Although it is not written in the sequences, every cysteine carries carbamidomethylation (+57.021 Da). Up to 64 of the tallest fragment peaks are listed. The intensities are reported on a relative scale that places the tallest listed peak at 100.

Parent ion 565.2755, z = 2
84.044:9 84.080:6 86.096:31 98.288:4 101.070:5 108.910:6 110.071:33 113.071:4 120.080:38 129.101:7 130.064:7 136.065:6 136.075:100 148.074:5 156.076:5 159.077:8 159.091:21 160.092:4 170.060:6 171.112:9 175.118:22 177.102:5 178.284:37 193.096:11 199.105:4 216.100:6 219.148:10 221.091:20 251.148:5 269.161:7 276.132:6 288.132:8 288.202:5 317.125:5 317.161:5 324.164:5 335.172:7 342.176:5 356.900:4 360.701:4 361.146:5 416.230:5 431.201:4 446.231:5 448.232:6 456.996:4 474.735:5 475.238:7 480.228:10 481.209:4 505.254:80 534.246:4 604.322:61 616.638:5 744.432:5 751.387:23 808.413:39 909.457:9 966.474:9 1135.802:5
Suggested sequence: YGTGFVGCLR
Estimated probability: 99%
Close rivals: -
Chemical formula: C50H76N14O14S; Calculated mass: 1128.5386 Da; Error: -1.9 ppm; Share of listed intensity explained: 61%; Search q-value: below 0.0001; Protein match: Agrin (AGRN, O00468); Taxon: Homo sapiens; Measured neutral mass: 1128.536 Da; Peptide ends: one end was not made by the enzyme
Identified fragments: imm. L/I 86.096, imm. F 120.080, imm. Y 136.075, internal GT 159.077, y1 175.118, a2 193.096, b2 221.091, y2 288.202, internal VGC 317.125, b4-H2O 361.146, y3-NH3 431.201, y8-H2O++ 446.231, y3 448.232, y9-H2O++ 474.735, y4 505.254, y5 604.322, y6 751.387, y7 808.413, y8 909.457, y9 966.474

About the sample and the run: Origin (species): Homo sapiens. Recorded for this sample: material: conditioned medium; strain: follower subpopulation. Proteins were digested with trypsin. MS instrument: Thermo Orbitrap Fusion Lumos Tribrid | fragmentation: HCD.